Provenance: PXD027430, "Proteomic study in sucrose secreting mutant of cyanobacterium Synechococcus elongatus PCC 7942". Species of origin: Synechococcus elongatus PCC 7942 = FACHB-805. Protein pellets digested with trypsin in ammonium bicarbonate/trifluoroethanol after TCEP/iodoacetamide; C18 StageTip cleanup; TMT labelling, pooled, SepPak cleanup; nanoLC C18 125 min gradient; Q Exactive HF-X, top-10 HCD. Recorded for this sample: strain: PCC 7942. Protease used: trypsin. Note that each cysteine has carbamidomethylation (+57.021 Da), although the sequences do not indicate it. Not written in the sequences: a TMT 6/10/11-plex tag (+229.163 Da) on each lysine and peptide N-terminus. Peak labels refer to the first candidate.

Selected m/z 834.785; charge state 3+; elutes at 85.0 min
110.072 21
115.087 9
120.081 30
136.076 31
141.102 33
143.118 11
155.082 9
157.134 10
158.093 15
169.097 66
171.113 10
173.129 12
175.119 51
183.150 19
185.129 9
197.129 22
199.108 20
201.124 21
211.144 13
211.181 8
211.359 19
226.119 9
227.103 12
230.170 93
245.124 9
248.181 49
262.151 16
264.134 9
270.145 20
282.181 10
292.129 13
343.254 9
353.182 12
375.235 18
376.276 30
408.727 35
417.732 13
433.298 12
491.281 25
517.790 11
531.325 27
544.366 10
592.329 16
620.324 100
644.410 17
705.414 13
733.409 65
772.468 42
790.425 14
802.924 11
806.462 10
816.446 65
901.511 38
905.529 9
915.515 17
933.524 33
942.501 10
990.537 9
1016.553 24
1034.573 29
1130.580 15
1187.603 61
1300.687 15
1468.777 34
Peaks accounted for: 175.119 -> y(1) +R; 262.151 -> y(2) +S; 375.235 -> y(3) +I; 531.325 -> y(5) +GV; 644.410 -> y(6) +L; 772.468 -> y(8) +GA; 901.511 -> y(9) +E; 1130.580 -> y(11) +ND; 1187.603 -> y(12) +G; 1300.687 -> y(13) +I; 1468.777 -> y(15) +PA; 491.281 -> b(3) +GGF; 620.324 -> b(4) +E; 733.409 -> b(5) +L; 933.524 -> b(7) +TV; 1034.573 -> b(8) +T; 158.093 -> y(1)-NH3; 245.124 -> y(2)-NH3; 816.446 -> b(6)-H2O; 915.515 -> b(7)-H2O; 592.329 -> a(4); 705.414 -> a(5); 905.529 -> a(7); 141.102 -> internal PA-CO; 143.118 -> internal IG-CO; 157.134 -> internal AI-CO; 169.097 -> internal PA; 171.113 -> internal IG; 173.129 -> internal TV-CO; 185.129 -> internal AI; 199.108 -> internal TP; 201.124 -> internal TV; 270.145 -> internal TPA; 282.181 -> internal PAI; 120.081 -> imm(F); 230.170 -> tag ion
Top hit: GGFELTVTPAIGNDEGALGVISR (near certain, 99%)
Formula: C107[13C]4H181N28[15N]O36
Matched intensity: 70%
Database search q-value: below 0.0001
Neutral mass: 2501.333 Da
Stretches of unproven order: G1-F3, T6-V7, P9-A10, N13-D14, G16-A17, G19-V20